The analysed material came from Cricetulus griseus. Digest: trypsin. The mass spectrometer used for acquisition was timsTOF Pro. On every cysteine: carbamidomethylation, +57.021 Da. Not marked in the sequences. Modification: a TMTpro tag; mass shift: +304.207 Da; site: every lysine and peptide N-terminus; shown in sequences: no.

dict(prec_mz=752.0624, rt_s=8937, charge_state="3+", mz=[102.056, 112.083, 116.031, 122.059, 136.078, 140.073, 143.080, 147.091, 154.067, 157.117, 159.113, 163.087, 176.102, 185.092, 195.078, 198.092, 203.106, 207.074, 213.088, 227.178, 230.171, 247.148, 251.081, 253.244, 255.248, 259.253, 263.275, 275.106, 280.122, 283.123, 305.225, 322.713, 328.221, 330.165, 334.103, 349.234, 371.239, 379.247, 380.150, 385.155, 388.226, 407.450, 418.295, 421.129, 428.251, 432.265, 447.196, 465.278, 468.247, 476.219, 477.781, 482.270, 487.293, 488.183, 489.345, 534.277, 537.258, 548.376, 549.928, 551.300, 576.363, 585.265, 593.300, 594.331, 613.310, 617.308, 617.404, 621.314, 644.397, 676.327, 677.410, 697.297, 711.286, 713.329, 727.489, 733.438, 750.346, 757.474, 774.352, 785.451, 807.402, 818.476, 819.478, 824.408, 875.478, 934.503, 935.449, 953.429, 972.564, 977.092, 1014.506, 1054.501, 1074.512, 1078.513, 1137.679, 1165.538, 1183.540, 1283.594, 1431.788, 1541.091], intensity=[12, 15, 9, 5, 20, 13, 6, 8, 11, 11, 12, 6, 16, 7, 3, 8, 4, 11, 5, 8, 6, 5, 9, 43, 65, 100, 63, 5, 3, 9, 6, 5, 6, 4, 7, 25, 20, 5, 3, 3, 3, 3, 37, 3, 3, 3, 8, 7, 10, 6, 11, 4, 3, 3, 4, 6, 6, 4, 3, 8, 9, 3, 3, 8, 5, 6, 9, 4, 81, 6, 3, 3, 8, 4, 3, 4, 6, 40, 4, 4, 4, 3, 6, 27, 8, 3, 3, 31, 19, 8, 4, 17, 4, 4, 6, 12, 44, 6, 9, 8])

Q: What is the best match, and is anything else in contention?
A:
  LPELQSVETELCYNVR: 0.99

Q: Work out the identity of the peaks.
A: 644.397 = b3+; 1183.540 = y9+; 757.474 = b4+; 418.295 = b1+; 824.408 = y6+; 136.078 = imm Y; 972.564 = b6+; 1054.501 = y8+; 1165.538 = y9-H2O+; 102.056 = imm E; 468.247 = int(PELQ); 551.300 = y4+; 676.327 = y11-H2O++; 534.277 = y4-NH3+; 330.165 = int(VET); 388.226 = y3+; 935.449 = y7-H2O+; 428.251 = int(LQSV)

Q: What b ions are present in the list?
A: b1, b3, b4 and b6.

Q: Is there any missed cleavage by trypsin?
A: Zero missed sites.

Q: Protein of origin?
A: Phosphoribosylformylglycinamidine synthase (Pfas, A0A8C2QDY9), residues 30 to 45 (shared; other genes: 1).

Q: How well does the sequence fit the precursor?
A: +0.8 ppm, based on a calculated m/z of 752.0618.